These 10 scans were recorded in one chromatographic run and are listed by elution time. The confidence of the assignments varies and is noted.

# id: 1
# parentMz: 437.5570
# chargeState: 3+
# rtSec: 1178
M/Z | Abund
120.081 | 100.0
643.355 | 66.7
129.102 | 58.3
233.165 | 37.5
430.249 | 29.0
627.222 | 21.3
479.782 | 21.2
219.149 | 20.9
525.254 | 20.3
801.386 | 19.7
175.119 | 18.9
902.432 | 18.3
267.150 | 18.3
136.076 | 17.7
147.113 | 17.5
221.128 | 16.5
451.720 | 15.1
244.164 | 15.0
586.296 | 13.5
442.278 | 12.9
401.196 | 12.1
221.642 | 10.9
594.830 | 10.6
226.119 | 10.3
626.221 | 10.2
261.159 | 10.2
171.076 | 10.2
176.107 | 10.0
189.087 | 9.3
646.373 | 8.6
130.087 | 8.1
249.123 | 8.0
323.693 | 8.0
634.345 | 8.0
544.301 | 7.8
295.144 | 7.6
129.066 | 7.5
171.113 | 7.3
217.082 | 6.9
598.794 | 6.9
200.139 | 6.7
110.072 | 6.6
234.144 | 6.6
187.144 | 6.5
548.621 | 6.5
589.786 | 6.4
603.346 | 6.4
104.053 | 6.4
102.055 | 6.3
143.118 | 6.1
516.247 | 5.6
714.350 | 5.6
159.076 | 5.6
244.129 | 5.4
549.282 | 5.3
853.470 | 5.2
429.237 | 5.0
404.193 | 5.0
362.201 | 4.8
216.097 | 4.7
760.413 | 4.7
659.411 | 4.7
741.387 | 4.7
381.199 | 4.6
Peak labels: 147.113 -> y(1) +K, 234.144 -> y(2) +S, 362.201 -> y(3) +Q, 586.296 -> y(5) +SH, 714.350 -> y(6) +Q, 801.386 -> y(7) +S, 401.196 -> y(7)++, 902.432 -> y(8) +T, 451.720 -> y(8)++, 525.254 -> y(9)++ +F, 598.794 -> y(10)++ +F, 261.159 -> b(2) +IF, 129.102 -> y(1)-H2O, 130.087 -> y(1)-NH3, 516.247 -> y(9)-H2O++, 589.786 -> y(10)-H2O++, 233.165 -> a(2), 110.072 -> immonium H, 120.081 -> immonium F
Best match: IFFTSQSHQSK via the M+1 peak 0.99

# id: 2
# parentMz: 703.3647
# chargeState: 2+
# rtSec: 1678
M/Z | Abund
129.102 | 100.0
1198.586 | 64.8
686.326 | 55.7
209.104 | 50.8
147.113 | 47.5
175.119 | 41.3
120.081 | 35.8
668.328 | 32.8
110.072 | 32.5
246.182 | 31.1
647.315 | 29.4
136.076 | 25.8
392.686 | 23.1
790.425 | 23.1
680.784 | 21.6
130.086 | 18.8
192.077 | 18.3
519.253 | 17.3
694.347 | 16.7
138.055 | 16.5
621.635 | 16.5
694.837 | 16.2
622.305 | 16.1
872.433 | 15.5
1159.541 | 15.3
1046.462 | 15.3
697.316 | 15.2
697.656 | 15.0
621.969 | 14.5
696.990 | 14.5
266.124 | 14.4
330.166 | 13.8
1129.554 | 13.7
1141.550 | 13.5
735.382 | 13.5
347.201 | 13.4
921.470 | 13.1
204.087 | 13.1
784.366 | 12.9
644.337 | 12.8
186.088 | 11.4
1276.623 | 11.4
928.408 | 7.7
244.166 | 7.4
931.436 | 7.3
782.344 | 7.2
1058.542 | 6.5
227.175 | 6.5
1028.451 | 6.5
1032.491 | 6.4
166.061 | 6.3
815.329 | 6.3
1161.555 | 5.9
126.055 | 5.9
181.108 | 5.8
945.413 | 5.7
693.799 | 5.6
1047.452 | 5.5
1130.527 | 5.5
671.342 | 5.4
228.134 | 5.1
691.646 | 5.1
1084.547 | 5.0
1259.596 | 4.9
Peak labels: 147.113 -> y(1) +K, 246.182 -> y(2) +V, 1129.554 -> y(9), 1276.623 -> y(10) +F, 782.344 -> b(6), 945.413 -> b(7) +Y, 1046.462 -> b(8) +T, 1159.541 -> b(9) +I, 129.102 -> y(1)-H2O, 130.086 -> y(1)-NH3, 1259.596 -> y(10)-NH3, 1028.451 -> b(8)-H2O, 694.347 -> p-NH3++, 120.081 -> immonium F, 136.076 -> immonium Y
Best match: KFNNDYYTIVK via the M+1 peak 0.99

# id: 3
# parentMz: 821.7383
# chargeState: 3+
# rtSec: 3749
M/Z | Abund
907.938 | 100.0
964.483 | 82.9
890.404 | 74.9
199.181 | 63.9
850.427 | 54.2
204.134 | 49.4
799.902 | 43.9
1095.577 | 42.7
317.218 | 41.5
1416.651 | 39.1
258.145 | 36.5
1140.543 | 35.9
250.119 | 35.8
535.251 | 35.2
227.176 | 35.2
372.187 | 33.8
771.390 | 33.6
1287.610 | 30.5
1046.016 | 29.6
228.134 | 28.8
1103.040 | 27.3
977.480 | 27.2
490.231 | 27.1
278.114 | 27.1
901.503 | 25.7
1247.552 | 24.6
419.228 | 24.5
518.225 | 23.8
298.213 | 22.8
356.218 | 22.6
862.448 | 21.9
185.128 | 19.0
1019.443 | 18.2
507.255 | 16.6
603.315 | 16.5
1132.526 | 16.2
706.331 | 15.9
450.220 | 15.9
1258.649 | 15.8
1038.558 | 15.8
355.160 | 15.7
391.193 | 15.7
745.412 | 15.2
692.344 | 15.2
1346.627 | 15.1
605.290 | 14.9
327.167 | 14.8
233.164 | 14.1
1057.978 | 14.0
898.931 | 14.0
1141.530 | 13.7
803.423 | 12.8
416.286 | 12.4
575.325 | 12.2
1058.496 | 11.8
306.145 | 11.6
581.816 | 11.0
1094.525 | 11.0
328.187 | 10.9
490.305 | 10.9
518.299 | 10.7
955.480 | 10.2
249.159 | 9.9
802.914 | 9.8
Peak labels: 204.134 -> y(2) +GK, 317.218 -> y(3) +L, 416.286 -> y(4) +V, 745.412 -> y(7) +AEE, 901.503 -> y(9) +GV, 1038.558 -> y(10) +H, 1095.577 -> y(11) +G, 1258.649 -> y(12) +Y, 771.390 -> y(14)++ +PW, 799.902 -> y(15)++ +G, 850.427 -> y(16)++ +T, 907.938 -> y(17)++ +D, 964.483 -> y(18)++ +I, 1046.016 -> y(19)++ +Y, 1103.040 -> y(20)++ +N, 258.145 -> b(3) +SGI, 372.187 -> b(4) +N, 535.251 -> b(5) +Y, 898.931 -> y(17)-H2O++, 955.480 -> y(18)-H2O++, 1094.525 -> y(20)-NH3++, 355.160 -> b(4)-NH3, 518.225 -> b(5)-NH3, 507.255 -> a(5), 228.134 -> IN internal, 250.119 -> NY-CO internal, 278.114 -> NY internal
Best match: SGINYIDTGPWYGHGVAEEVLGK via the M+1 peak 0.99

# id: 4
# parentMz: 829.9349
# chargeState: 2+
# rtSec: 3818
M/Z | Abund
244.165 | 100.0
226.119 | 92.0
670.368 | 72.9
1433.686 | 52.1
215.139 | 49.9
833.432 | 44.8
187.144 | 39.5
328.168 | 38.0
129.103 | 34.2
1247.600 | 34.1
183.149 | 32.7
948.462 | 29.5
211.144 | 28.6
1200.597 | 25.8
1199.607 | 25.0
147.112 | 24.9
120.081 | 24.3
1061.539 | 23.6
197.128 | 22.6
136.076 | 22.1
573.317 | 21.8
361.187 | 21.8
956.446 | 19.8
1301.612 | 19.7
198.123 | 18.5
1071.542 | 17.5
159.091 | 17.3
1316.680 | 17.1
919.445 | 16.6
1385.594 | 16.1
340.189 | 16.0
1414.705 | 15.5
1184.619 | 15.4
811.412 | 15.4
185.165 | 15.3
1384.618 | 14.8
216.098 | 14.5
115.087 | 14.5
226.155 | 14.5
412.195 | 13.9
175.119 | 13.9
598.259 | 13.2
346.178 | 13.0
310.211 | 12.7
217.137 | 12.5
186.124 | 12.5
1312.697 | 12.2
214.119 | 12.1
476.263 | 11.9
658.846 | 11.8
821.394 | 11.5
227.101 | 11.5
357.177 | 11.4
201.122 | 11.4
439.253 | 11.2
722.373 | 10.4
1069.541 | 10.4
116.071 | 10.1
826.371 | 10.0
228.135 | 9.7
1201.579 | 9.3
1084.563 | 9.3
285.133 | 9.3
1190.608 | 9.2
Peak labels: 147.112 -> y(1) +K, 244.165 -> y(2) +P, 1084.563 -> y(9), 1199.607 -> y(10) +D, 1312.697 -> y(11) +I, 722.373 -> y(12)++ +M, 215.139 -> b(2) +LT, 346.178 -> b(3) +M, 1301.612 -> b(11), 1414.705 -> b(12) +I, 129.103 -> y(1)-H2O, 226.155 -> y(2)-H2O, 197.128 -> b(2)-H2O, 328.168 -> b(3)-H2O, 187.144 -> a(2), 120.081 -> immonium F
Best match: LTMIDDTLNHFIPK via the M+1 peak 0.99

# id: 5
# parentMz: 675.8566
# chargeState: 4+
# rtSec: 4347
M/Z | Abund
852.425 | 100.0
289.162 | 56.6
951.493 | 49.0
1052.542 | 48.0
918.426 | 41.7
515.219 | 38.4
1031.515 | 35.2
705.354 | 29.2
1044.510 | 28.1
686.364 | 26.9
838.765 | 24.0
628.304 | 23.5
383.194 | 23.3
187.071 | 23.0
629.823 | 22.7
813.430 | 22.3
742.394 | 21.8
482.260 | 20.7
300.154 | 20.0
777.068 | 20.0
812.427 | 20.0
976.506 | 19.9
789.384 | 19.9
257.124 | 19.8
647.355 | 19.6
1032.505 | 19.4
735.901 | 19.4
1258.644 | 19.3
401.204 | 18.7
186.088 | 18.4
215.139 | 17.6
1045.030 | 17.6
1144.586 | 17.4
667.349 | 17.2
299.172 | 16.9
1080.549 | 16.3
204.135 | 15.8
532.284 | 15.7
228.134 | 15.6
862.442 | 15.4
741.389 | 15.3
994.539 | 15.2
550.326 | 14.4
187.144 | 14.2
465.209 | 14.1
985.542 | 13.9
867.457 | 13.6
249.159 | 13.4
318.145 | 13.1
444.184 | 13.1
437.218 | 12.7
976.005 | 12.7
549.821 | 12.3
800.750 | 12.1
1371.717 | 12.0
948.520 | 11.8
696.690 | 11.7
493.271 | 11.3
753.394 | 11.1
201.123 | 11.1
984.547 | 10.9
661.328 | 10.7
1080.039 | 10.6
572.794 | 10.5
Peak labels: 289.162 -> y(2) +NR, 532.284 -> y(4) +KD, 661.328 -> y(5) +E, 789.384 -> y(6) +Q, 918.426 -> y(7) +E, 1031.515 -> y(8) +L, 1144.586 -> y(9) +L, 572.794 -> y(9)++, 1258.644 -> y(10) +N, 629.823 -> y(10)++, 1371.717 -> y(11) +L, 686.364 -> y(11)++, 735.901 -> y(12)++ +V, 976.005 -> y(16)++, 696.690 -> y(17)+++ +H, 1080.039 -> y(18)++ +A, 753.394 -> y(19)+++ +V, 777.068 -> y(20)+++ +A, 800.750 -> y(21)+++ +A, 838.765 -> y(22)+++ +N, 862.442 -> y(23)+++ +A, 299.172 -> b(3) +LAN, 257.124 -> ANA internal, 976.506 -> y(16)++ 13C, 1080.549 -> y(18)++ 13C
Best match: LANAAVAHSMYVVLNLLEQEKDNR via the M+2 peak 0.98

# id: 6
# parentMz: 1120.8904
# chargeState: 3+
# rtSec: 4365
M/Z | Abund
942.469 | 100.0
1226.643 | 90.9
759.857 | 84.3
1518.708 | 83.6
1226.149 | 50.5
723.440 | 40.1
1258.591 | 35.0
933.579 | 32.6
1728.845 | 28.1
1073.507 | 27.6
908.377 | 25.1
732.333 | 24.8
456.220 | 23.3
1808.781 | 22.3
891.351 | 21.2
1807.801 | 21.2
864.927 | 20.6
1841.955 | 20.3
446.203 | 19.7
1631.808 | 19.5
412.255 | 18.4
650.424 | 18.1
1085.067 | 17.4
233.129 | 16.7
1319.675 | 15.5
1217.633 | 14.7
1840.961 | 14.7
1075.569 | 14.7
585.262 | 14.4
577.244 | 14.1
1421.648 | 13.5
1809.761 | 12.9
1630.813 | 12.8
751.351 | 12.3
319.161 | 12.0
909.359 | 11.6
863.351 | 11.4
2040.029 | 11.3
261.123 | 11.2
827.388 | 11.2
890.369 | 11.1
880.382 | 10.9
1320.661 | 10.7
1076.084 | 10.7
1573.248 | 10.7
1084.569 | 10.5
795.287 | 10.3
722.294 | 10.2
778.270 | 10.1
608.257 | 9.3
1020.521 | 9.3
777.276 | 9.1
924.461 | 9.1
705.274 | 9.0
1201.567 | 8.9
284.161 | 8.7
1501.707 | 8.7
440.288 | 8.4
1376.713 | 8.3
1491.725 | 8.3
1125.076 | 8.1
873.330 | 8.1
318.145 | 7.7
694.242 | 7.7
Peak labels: 319.161 -> y(3) +DGK, 456.220 -> y(4) +H, 585.262 -> y(5) +E, 732.333 -> y(6) +F, 942.469 -> y(8) +PI, 1073.507 -> y(9) +M, 1201.567 -> y(10) +Q, 1258.591 -> y(11) +G, 1421.648 -> y(12) +Y, 1518.708 -> y(13) +P, 759.857 -> y(13)++, 1631.808 -> y(14) +L, 1728.845 -> y(15) +P, 864.927 -> y(15)++, 2040.029 -> y(18) +PTL, 1020.521 -> y(18)++, 1084.569 -> y(19)++ +K, 1226.149 -> y(22)++ +PSV, 608.257 -> b(5), 722.294 -> b(6) +N, 908.377 -> b(7) +W, 1630.813 -> b(14), 1840.961 -> b(16) +PL, 924.461 -> y(8)-H2O, 751.351 -> y(13)-NH3++, 1075.569 -> y(19)-H2O++, 1217.633 -> y(22)-NH3++, 705.274 -> b(6)-NH3, 890.369 -> b(7)-H2O, 891.351 -> b(7)-NH3, 880.382 -> a(7), 233.129 -> PY-CO internal, 261.123 -> PY internal, 284.161 -> PSV internal, 318.145 -> PYG internal, 412.255 -> PSVK internal, 440.288 -> KPTL internal, 446.203 -> PYGQ internal, 577.244 -> PYGQM internal, 1085.067 -> y(19)++ 13C, 1226.643 -> y(22)++ 13C, 1841.955 -> b(16) 13C
Best match: ITYDDNWPSVKPTLPLPYGQMPIFEHDGK via the M+2 peak 0.99

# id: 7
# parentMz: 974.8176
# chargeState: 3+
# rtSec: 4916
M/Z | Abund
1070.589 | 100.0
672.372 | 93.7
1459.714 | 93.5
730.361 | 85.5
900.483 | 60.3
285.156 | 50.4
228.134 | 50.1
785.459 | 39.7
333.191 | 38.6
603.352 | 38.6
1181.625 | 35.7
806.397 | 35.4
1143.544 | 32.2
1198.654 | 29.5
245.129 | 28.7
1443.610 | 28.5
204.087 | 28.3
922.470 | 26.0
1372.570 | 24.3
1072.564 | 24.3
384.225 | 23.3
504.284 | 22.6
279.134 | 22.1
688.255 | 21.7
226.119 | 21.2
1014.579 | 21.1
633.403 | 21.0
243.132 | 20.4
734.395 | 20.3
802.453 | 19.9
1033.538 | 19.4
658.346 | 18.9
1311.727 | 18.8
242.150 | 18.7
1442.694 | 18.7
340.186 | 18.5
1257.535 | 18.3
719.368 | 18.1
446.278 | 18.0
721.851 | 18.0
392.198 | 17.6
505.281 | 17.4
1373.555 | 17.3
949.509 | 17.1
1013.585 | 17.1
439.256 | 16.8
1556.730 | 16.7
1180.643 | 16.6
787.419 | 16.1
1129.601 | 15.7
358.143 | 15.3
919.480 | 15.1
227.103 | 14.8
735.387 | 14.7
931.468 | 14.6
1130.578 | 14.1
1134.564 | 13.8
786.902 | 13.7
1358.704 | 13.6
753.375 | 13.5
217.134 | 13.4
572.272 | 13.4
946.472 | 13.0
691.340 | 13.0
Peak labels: 333.191 -> y(2) +WK, 446.278 -> y(3) +L, 672.372 -> y(5) +PE, 785.459 -> y(6) +L, 900.483 -> y(7) +D, 1013.585 -> y(8) +L, 1070.589 -> y(9) +G, 1198.654 -> y(10) +Q, 1311.727 -> y(11) +L, 504.284 -> b(4), 603.352 -> b(5) +V, 734.395 -> b(6) +M, 922.470 -> b(8) +ST, 384.225 -> y(6)-H2O++, 1180.643 -> y(10)-H2O, 1181.625 -> y(10)-NH3, 226.119 -> b(2)-H2O, 227.103 -> b(2)-NH3, 340.186 -> LPE internal, 358.143 -> PME internal, 439.256 -> LDLP internal
Best match: DKFLVMSTPMESN[Deamidated]ELQGLDLPELWK via the M+1 peak 0.70 or DKFLVMSTPMESNELQGLDLPELWK via the M+2 peak 0.20

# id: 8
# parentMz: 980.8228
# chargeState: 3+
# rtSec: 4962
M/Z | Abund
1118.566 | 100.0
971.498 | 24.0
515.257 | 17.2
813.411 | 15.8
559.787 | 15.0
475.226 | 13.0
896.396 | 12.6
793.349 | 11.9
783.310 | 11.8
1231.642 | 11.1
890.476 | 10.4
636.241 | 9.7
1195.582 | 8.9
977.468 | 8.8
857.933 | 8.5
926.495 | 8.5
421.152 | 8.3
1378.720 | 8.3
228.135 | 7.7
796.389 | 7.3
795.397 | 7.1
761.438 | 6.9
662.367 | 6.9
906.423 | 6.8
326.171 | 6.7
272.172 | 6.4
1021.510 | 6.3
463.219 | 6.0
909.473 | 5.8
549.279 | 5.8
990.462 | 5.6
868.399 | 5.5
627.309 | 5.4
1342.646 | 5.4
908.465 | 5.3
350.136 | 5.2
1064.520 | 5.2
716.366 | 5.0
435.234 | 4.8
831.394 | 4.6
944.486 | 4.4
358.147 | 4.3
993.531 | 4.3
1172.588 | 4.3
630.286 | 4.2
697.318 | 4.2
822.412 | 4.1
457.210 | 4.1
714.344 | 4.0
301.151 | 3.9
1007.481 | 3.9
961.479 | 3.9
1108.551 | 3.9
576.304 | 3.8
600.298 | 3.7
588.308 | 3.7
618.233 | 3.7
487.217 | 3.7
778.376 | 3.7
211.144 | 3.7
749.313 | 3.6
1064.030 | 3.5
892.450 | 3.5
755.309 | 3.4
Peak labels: 272.172 -> y(2) +PR, 435.234 -> y(3) +Y, 549.279 -> y(4) +N, 662.367 -> y(5) +I, 761.438 -> y(6) +V, 890.476 -> y(7) +E, 1021.510 -> y(8) +M, 1118.566 -> y(9) +P, 559.787 -> y(9)++, 1231.642 -> y(10) +I, 1378.720 -> y(11) +F, 1007.481 -> y(16)++, 1064.030 -> y(17)++ +L, 301.151 -> b(3) +SVN, 487.217 -> b(5) +AD, 600.298 -> b(6) +L, 714.344 -> b(7) +N, 813.411 -> b(8) +V, 926.495 -> b(9) +L, 697.318 -> b(7)-NH3, 795.397 -> b(8)-H2O, 796.389 -> b(8)-NH3, 909.473 -> b(9)-NH3, 211.144 -> LP internal, 228.135 -> LN internal, 421.152 -> PYC[Carbamidomethyl] internal, 457.210 -> PMEV internal, 636.241 -> PYC[Carbamidomethyl]SQ internal, 783.310 -> PYC[Carbamidomethyl]SQF internal
Best match: SVNADLNVLPYC[Carbamidomethyl]SQFIPMEVINYPR via the M+1 peak 0.99

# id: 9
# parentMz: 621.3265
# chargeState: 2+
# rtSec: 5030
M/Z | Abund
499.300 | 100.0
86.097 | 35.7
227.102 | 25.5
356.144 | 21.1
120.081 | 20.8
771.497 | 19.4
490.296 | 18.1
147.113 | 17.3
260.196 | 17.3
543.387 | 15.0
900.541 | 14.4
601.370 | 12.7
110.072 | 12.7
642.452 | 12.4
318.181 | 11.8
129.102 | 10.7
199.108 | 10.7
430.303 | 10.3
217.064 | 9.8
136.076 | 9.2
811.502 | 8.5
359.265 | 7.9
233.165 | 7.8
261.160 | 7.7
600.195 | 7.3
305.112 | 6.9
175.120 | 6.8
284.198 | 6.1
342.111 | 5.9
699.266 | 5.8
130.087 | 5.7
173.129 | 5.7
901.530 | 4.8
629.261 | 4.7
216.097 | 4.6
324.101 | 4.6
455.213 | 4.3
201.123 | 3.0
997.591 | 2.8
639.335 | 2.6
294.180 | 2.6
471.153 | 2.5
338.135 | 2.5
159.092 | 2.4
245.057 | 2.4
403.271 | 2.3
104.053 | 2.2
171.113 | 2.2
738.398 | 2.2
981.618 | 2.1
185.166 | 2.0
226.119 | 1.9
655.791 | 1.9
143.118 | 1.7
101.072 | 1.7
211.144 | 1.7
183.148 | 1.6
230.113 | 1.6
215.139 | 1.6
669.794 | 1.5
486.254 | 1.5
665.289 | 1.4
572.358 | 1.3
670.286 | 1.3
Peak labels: 147.113 -> y(1) +K, 260.196 -> y(2) +L, 359.265 -> y(3) +V, 430.303 -> y(4) +A, 543.387 -> y(5) +L, 642.452 -> y(6) +V, 771.497 -> y(7) +E, 900.541 -> y(8) +E, 997.591 -> y(9) +P, 499.300 -> y(9)++, 245.057 -> b(2) +C[Pyro-carbamidomethyl]T, 342.111 -> b(3) +P, 471.153 -> b(4) +E, 600.195 -> b(5) +E, 699.266 -> b(6) +V, 129.102 -> y(1)-H2O, 130.087 -> y(1)-NH3, 490.296 -> y(9)-H2O++, 324.101 -> b(3)-H2O, 217.064 -> a(2), 143.118 -> AV-CO internal, 171.113 -> AV internal, 199.108 -> TP internal, 227.102 -> PE internal, 284.198 -> VLA internal, 338.135 -> PEE-H2O internal, 356.144 -> PEE internal, 455.213 -> PEEV internal, 639.335 -> PEEVLA internal, 86.097 -> immonium L/I
Best match: C[Pyro-carbamidomethyl]TPEEVLAVLK 0.75

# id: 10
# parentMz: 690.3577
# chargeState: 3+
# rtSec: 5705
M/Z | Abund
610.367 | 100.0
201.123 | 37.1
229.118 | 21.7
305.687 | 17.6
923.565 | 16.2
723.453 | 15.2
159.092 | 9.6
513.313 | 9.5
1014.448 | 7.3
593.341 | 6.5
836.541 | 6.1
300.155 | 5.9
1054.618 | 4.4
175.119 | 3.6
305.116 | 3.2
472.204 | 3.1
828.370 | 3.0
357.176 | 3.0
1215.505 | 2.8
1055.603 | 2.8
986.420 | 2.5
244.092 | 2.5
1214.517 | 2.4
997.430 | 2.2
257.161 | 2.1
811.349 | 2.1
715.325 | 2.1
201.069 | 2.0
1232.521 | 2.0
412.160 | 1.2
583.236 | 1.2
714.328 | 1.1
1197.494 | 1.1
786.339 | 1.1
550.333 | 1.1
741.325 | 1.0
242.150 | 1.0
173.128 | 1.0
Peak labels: 175.119 -> y(1) +R, 513.313 -> y(4) +PQL, 257.161 -> y(4)++, 610.367 -> y(5) +P, 305.687 -> y(5)++, 723.453 -> y(6) +L, 836.541 -> y(7) +L, 923.565 -> y(8) +S, 1054.618 -> y(9) +M, 229.118 -> b(2) +DL, 300.155 -> b(3) +A, 357.176 -> b(4) +G, 472.204 -> b(5) +D, 714.328 -> b(7) +LE, 828.370 -> b(8) +N, 1014.448 -> b(9) +W, 1232.521 -> b(11) +MS, 593.341 -> y(5)-NH3, 811.349 -> b(8)-NH3, 997.430 -> b(9)-NH3, 1214.517 -> b(11)-H2O, 1215.505 -> b(11)-NH3, 201.123 -> a(2), 242.150 -> QL internal, 244.092 -> EN internal, 159.092 -> immonium W, 715.325 -> b(7) 13C
Best match: DLAGDLENWMSLLPPQLR via the M+1 peak 0.99

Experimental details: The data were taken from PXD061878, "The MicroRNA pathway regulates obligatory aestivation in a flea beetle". Taxonomy: Psylliodes chrysocephalus. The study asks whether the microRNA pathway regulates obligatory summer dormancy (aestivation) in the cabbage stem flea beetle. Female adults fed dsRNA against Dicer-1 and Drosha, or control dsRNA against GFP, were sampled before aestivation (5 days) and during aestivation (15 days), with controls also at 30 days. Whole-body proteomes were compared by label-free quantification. Sample details: material: whole body, adult females (pool of 4). Proteins were subjected to digestion with trypsin. The instrument in this experiment was Q Exactive; ions were fragmented by HCD.